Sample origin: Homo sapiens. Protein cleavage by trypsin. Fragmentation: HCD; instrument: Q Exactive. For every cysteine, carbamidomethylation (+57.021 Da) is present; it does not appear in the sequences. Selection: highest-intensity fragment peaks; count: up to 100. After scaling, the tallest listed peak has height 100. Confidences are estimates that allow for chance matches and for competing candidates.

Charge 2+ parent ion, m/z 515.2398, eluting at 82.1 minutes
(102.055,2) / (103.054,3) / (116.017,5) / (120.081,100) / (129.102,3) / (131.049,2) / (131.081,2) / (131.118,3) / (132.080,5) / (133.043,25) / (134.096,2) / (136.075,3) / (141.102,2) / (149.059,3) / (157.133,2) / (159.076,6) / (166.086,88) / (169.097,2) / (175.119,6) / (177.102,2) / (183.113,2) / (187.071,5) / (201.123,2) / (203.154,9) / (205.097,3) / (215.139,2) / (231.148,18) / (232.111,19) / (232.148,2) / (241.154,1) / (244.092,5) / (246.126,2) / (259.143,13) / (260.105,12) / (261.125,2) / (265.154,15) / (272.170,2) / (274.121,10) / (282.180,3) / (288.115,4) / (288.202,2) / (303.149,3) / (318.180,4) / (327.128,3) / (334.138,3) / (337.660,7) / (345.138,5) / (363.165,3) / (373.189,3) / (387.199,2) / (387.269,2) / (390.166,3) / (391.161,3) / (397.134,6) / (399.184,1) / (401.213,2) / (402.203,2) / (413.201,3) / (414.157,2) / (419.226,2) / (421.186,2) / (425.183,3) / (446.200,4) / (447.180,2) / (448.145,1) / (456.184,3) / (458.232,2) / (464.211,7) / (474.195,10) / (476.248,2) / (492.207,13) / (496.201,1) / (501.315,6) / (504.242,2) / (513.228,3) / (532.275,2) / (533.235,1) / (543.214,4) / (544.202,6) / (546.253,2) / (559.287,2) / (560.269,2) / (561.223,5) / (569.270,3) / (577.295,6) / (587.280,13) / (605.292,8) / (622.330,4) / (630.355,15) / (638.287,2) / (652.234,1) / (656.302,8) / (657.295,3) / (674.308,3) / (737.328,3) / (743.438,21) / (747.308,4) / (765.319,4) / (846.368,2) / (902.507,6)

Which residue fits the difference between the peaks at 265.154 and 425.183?
The spacing of 160.029 matches cysteine (C) with carbamidomethylation, whose residue mass is 160.031.

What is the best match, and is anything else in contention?
1. TGEGFLCVF, probability 99%

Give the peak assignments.
m/z 166.086: y(1)
m/z 265.154: y(2)
m/z 425.183: y(3)
m/z 159.076: b(2)
m/z 288.115: b(3)
m/z 345.138: b(4)
m/z 492.207: b(5)
m/z 605.292: b(6)
m/z 765.319: b(7)
m/z 327.128: b(4)-H2O
m/z 474.195: b(5)-H2O
m/z 587.280: b(6)-H2O
m/z 747.308: b(7)-H2O
m/z 131.081: a(2)
m/z 464.211: a(5)
m/z 577.295: a(6)
m/z 737.328: a(7)
m/z 177.102: internal GF-CO
m/z 187.071: internal GE
m/z 205.097: internal GF
m/z 232.111: internal CV-CO
m/z 244.092: internal GEG
m/z 246.126: internal LC-CO
m/z 260.105: internal CV
m/z 274.121: internal LC
m/z 318.180: internal GFL
m/z 334.138: internal EGF
m/z 373.189: internal LCV
m/z 391.161: internal GEGF
m/z 421.186: internal FLC
m/z 102.055: imm. E
m/z 120.081: imm. F
m/z 133.043: imm. C(cam)

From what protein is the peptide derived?
GTPase HRas (HRAS, P01112), residues 74 to 82 (not unique: other genes encoding it, 2).